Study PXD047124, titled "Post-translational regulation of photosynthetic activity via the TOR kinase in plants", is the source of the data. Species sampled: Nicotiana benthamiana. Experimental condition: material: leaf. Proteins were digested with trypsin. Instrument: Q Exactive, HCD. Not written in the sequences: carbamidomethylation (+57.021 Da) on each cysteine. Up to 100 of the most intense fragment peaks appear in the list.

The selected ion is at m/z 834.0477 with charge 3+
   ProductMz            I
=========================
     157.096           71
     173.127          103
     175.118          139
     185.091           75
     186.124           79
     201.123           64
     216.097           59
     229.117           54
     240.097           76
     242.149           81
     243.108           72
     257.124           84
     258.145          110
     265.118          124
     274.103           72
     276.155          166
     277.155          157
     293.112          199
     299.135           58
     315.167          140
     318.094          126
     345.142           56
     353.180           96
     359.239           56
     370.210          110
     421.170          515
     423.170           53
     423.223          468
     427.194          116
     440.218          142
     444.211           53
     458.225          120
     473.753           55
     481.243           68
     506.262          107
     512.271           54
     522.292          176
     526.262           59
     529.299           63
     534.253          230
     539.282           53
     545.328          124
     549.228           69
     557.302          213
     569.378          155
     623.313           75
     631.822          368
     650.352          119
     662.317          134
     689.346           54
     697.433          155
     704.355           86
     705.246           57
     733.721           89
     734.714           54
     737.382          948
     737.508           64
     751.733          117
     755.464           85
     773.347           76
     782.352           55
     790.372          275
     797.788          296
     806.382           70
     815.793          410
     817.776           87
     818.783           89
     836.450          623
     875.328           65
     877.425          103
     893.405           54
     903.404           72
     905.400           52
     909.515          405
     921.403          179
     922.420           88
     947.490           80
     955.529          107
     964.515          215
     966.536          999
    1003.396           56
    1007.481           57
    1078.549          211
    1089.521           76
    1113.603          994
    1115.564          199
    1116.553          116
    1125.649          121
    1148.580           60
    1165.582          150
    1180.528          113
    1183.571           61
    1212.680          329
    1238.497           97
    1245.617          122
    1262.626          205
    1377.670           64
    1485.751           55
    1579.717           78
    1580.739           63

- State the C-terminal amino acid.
  K, lysine.

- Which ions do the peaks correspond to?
  737.382 is y6, 836.450 is y7, 421.170 is b3, 423.223 is y3, 631.822 is y11++, 790.372 is b6, 534.253 is b4, 964.515 is y8, 1078.549 is y9, 1262.626 is y11, 293.112 is b2, 921.403 is b7, 522.292 is y4, 276.155 is y2, 1165.582 is y10, 315.167 is int QVS, 662.317 is b5, 318.094 is int SDD, 265.118 is a2, 1245.617 is y11-NH3, 650.352 is y5, 427.194 is int PSNQ, 370.210 is int QIQ, 258.145 is y2-H2O, 506.262 is a4, 1238.497 is b10, 257.124 is int QQ, 242.149 is int QI, 947.490 is y8-NH3, 1579.717 is y14, 773.347 is b6-NH3, 623.313 is y11-NH3++, 185.091 is int PS, 903.404 is b7-H2O, 243.108 is int NQ, 157.096 is int PS-CO, 1377.670 is y12, 526.262 is int PSNQV, 216.097 is int SQ, 299.135 is int PSN, 473.753 is y8-H2O++

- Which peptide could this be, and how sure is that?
  YEQIQQMSDDPSNQVSQVFEK
Assignment confidence: 99%

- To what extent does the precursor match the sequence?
  The m/z should be 834.0481 in theory, so the error is -0.4 ppm.